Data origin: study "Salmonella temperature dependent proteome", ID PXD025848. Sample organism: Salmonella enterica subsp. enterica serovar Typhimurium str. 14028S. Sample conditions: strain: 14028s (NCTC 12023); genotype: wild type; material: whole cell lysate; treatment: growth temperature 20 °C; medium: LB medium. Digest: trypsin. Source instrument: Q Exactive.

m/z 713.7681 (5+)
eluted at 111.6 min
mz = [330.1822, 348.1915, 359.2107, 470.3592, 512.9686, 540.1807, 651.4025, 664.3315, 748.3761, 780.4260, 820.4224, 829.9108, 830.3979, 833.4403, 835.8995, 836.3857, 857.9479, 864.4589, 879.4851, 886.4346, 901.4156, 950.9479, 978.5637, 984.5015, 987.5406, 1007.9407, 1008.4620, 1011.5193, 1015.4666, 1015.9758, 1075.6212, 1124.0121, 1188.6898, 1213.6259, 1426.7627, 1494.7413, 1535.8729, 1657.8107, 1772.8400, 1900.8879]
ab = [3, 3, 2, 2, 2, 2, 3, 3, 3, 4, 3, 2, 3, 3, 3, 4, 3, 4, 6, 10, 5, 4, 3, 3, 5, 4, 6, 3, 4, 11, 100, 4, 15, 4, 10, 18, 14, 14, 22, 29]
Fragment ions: 780.4260 [y6]; 879.4851 [y7]; 978.5637 [y8]; 1075.6212 [y9]; 359.2107 [y9+++]; 1188.6898 [y10]; 651.4025 [y11++]; 1535.8729 [y13]; 330.1822 [b3]; 1494.7413 [b14]; 1657.8107 [b15]; 886.4346 [b16++]; 1900.8879 [b17]; 950.9479 [b17++]; 1015.4666 [b18++]; 1124.0121 [b20-NH3++]; 348.1915 [int(FSL)]
Top candidate: VMVTSHLGRPTEGEYNEEFSLLPVVNYLKDK
Estimated confidence: 90%
Formula: C160H250N40O50S; Mass error: +2.0 ppm; Share of listed intensity explained: 68%; Bond coverage: 12 of 30; Stretches of unproven order: V1-V3, T4-E14, F19-S20, N26-K31